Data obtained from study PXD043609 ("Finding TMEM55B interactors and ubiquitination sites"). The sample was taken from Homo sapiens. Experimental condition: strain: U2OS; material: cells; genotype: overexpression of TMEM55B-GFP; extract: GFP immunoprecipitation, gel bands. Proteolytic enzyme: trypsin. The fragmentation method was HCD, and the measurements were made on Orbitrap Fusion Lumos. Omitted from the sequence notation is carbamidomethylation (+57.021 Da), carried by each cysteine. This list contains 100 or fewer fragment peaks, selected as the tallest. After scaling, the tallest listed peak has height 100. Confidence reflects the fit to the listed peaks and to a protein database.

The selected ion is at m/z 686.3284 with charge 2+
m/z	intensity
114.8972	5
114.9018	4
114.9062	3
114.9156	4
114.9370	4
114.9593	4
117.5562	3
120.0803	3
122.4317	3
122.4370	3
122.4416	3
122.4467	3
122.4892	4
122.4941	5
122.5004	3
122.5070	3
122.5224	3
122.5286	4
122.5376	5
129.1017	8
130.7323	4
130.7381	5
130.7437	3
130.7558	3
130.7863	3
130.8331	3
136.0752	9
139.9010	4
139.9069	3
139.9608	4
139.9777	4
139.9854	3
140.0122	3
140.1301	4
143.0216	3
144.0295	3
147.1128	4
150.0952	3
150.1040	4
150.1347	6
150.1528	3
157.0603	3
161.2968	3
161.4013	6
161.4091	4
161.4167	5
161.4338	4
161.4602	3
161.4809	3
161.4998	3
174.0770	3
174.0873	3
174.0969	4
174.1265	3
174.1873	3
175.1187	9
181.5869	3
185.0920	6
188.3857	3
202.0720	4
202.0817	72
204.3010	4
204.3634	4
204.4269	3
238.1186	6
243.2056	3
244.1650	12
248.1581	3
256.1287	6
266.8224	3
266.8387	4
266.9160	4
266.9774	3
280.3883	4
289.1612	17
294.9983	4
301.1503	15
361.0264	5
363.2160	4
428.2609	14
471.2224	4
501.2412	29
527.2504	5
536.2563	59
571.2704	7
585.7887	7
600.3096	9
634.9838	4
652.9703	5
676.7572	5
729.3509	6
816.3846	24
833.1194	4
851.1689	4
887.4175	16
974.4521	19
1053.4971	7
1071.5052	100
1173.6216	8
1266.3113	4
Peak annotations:
y1: 175.1187
y2: 289.1612
y4: 501.2412
y5: 600.3096
y6: 729.3509
y7: 816.3846
y8: 887.4175
y9: 974.4521
y10: 1071.5052
y10^2: 536.2563
y11^2: 585.7887
b2: 202.0817
b3: 301.1503
y10-18: 1053.4971
y10-18^2: 527.2504
a2: 174.0873
internal PS: 185.0920
internal PSA-18: 238.1186
internal PSA: 256.1287
internal PSASEV: 571.2704
Likeliest peptide: SNVPSASEVPDNR [secure]
Formula: C55H90N18O23
Calculated monoisotopic mass: 1370.6426 Da
Explained intensity: 56%
Backbone bonds with an ion: 10 of 12
From protein: E3 ubiquitin-protein ligase MARCHF7 (MARCHF7, Q9H992)
Order not fixed by the main ion series: S1-N2, P10-D11